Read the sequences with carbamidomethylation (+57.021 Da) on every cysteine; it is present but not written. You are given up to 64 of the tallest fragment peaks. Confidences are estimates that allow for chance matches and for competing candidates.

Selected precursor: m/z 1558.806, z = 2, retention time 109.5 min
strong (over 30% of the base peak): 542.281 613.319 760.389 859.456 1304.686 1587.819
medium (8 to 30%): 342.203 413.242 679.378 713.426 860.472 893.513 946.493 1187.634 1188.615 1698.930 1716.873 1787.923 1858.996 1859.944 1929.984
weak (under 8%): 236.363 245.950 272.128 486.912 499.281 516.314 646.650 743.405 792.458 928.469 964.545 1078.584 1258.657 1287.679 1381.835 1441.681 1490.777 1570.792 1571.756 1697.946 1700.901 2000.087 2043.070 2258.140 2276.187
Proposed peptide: (ac)-SLVAEAFVSQIAAAEPWPENATLYQQLK
Certainty: very strong, 99%
Mods: acetylation on the N-terminus | Monoisotopic mass: 3115.5866 Da | Explained intensity: 80% | Bonds covered: 21 of 27 | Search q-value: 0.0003 | Protein match: Metaxin-2 (MTX2, O75431) | Location: 2-29 | Neutral mass: 3115.597 Da | Order not shown by the fragments: S1-V3, P18-E19, Q25-K28
Ion assignments: b6 at 613.319, y13 at 1587.819, b7 at 760.389, b8 at 859.456, y11 at 1304.686, b5 at 542.281, b11 at 1187.634, y17 at 1929.984, y14 at 1716.873, y15 at 1787.923, b3 at 342.203, b9 at 946.493, b4 at 413.242, y5 at 679.378, y7 at 893.513, y6 at 792.458, y18 at 2043.070, y20 at 2258.140, y11-NH3 at 1287.679, y9 at 1078.584, y4 at 516.314, b12 at 1258.657, b9-H2O at 928.469, y13-NH3 at 1570.792, y12 at 1490.777, y8 at 964.545, y4-NH3 at 499.281

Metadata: The sample material stems from Homo sapiens. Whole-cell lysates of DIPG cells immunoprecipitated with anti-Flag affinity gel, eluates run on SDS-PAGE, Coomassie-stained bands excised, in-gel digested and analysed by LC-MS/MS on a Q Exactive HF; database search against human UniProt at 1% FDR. Sample details: material: anti-Flag immunoprecipitate from whole-cell lysate; extract: Flag affinity pull-down, SDS-PAGE gel bands. Proteins were cut into peptides with trypsin. The instrument in this experiment was Q Exactive HF; ions were fragmented by HCD.